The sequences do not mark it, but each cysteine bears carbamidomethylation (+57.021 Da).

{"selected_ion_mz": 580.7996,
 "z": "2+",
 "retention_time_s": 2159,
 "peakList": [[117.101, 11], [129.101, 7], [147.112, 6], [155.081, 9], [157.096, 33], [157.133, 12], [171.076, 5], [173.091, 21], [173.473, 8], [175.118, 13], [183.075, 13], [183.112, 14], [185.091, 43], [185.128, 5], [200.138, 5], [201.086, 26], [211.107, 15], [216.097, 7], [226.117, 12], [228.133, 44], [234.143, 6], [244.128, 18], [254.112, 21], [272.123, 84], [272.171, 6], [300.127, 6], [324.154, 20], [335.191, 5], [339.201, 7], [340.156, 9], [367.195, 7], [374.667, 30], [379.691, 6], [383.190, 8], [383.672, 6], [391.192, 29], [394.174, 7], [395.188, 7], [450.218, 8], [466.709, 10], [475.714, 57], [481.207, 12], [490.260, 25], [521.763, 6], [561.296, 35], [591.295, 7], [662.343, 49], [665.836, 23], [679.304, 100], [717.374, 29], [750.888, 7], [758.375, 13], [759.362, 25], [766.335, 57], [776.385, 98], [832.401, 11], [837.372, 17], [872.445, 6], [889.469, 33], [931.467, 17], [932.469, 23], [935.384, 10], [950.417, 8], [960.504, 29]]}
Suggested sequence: EAALNTAVSER
Estimated confidence: 0.99
Could also be: none in contention
Molecular formula: C47H81N15O19; Monoisotopic mass: 1159.5833 Da; Intensity explained: 48%; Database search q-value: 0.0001; Precursor neutral mass: 1159.585 Da
Peak labels:
157.133 → AL-28 internal
173.091 → a2
175.118 → y1
183.075 → b2-18
185.128 → AL internal
200.138 → LN-28 internal
201.086 → b2
216.097 → NT internal
228.133 → LN internal
244.128 → a3
254.112 → b3-18
272.123 → b3
367.195 → b4-18
379.691 → y7-18(2+)
391.192 → y3
490.260 → y4
561.296 → y5
662.343 → y6
758.375 → y7-18
759.362 → y7-17
776.385 → y7
872.445 → y8-17
889.469 → y8
960.504 → y9

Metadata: Organism: Labeo rohita. Conditions of this sample: material: intestine tissue; treatment: vehicle (PBS injection); time: 48 hours post infection. For digestion, trypsin was used. MS instrument: Orbitrap Fusion | fragmentation: HCD.